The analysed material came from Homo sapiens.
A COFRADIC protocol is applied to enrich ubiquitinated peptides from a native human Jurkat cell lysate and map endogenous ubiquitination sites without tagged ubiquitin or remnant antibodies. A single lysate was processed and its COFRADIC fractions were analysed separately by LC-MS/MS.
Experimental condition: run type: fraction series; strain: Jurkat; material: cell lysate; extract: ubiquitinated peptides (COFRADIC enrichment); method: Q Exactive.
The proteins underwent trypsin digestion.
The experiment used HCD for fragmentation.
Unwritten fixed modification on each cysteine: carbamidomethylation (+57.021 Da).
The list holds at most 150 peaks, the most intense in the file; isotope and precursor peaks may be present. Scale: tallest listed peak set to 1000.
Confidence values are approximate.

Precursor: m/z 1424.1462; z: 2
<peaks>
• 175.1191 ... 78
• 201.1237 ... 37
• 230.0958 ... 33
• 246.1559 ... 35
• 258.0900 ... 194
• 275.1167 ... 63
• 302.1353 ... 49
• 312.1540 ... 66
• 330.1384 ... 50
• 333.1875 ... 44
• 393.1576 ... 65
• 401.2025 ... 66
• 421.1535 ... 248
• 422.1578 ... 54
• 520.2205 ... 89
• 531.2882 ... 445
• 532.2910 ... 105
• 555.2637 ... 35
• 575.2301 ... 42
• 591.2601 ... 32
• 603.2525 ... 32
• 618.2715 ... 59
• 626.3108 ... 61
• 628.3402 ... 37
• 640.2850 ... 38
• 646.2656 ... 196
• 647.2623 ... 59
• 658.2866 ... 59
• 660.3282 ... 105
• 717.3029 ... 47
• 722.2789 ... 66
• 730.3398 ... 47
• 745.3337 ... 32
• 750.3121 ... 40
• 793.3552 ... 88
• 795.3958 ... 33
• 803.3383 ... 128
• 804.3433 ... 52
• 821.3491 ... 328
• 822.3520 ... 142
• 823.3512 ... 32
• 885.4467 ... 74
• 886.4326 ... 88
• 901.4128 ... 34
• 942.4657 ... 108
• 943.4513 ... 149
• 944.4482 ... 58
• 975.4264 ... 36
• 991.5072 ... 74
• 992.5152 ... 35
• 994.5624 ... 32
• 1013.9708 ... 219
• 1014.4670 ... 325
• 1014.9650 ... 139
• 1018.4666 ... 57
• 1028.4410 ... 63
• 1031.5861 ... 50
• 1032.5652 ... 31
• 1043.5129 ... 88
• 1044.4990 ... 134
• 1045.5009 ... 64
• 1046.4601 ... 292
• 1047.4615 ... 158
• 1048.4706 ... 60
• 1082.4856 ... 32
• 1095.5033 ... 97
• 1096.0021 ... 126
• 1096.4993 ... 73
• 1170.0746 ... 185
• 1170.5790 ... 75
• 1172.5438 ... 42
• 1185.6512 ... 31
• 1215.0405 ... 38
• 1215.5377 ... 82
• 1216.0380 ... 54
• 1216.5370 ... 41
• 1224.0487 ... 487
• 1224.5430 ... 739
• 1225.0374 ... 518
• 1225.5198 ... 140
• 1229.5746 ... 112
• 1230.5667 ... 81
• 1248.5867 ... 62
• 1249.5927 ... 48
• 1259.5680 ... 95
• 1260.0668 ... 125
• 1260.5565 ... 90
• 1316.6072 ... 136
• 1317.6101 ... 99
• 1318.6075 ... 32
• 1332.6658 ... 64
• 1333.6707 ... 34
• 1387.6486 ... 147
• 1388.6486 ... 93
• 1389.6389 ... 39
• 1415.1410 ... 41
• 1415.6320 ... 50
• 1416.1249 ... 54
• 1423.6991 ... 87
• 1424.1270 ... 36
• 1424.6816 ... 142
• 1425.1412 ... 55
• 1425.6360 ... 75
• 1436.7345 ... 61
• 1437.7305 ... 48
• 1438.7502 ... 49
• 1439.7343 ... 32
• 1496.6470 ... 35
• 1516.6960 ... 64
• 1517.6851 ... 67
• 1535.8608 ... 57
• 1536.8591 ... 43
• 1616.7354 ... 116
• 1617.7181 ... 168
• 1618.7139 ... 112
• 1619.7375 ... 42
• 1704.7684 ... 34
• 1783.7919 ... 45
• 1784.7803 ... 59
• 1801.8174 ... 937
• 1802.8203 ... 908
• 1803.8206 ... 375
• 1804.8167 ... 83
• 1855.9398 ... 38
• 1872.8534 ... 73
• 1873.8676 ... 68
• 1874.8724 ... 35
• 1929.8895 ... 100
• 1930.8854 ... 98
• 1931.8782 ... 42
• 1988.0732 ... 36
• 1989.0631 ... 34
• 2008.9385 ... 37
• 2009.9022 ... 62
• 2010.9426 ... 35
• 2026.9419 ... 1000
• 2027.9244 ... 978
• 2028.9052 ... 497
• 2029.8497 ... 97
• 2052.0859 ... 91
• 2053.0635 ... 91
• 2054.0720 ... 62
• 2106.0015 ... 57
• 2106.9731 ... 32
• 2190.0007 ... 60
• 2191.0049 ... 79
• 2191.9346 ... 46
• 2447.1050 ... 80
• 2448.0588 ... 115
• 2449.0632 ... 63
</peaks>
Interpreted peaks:
175.1191: y1 +R
246.1559: y2 +A
333.1875: y3 +S
531.2882: y5 +PT
660.3282: y6 +E
886.4326: y8 +PQ(+0.98)
943.4513: y9 +G
1044.4990: y10 +T
1172.5438: y11 +Q
1229.5746: y12 +G
1316.6072: y13 +S
1387.6486: y14 +A
1516.6960: y15 +E
1617.7181: y16 +T
1704.7684: y17 +S
1801.8174: y18 +P
901.4128: y18²⁺
1872.8534: y19 +A
1929.8895: y20 +G
2026.9419: y21 +P
1013.9708: y21²⁺
2190.0007: y22 +Y
1095.5033: y22²⁺
2447.1050: y24 +PC
1224.0487: y24²⁺
1259.5680: y25²⁺ +A
201.1237: b2 +VT
401.2025: b4 +EA
658.2866: b6 +PC
821.3491: b7 +Y
975.4264: b9 +PG
1046.4601: b10 +A
1783.7919: y18-H2O
1784.7803: y18-NH3
2008.9385: y21-H2O
2009.9022: y21-NH3
1215.0405: y24-H2O²⁺
1215.5377: y24-NH3²⁺
312.1540: b3-H2O
640.2850: b6-H2O
803.3383: b7-H2O
1028.4410: b10-H2O
793.3552: a7
1018.4666: a10
1415.1410: prec-H2O²⁺
230.0958: internal-PC-CO
258.0900: internal-PC
302.1353: internal-TEA
421.1535: internal-PCY
575.2301: internal-PCYPG
646.2656: internal-PCYPGA
422.1578: internal-PCY iso1
532.2910: y5 iso1
804.3433: b7-H2O iso1
822.3520: b7 iso1
823.3512: b7 iso2
944.4482: y9 iso1
1014.4670: y21²⁺ iso1
1014.9650: y21²⁺ iso2
1045.5009: y10 iso1
1047.4615: b10 iso1
1048.4706: b10 iso2
1096.0021: y22²⁺ iso1
1096.4993: y22²⁺ iso2
1216.0380: y24-NH3²⁺ iso1
1216.5370: y24-NH3²⁺ iso2
1224.5430: y24²⁺ iso1
1225.0374: y24²⁺ iso2
1260.0668: y25²⁺ iso1
1317.6101: y13 iso1
1318.6075: y13 iso2
1388.6486: y14 iso1
1415.6320: prec-H2O²⁺ iso1
1416.1249: prec-H2O²⁺ iso2
1618.7139: y16 iso1
1802.8203: y18 iso1
1803.8206: y18 iso2
1804.8167: y18 iso3
1873.8676: y19 iso1
1874.8724: y19 iso2
1930.8854: y20 iso1
1931.8782: y20 iso2
2191.0049: y22 iso1
First choice: VTEAPCYPGAPSTEASGQTGPQ(+0.98)EPTSAR (confidence 80%); alternatively VTEAPCYPGAPSTEASGQ(+0.98)TGPQEPTSAR (confidence 15%)
Precursor neutral mass: 2846.278 Da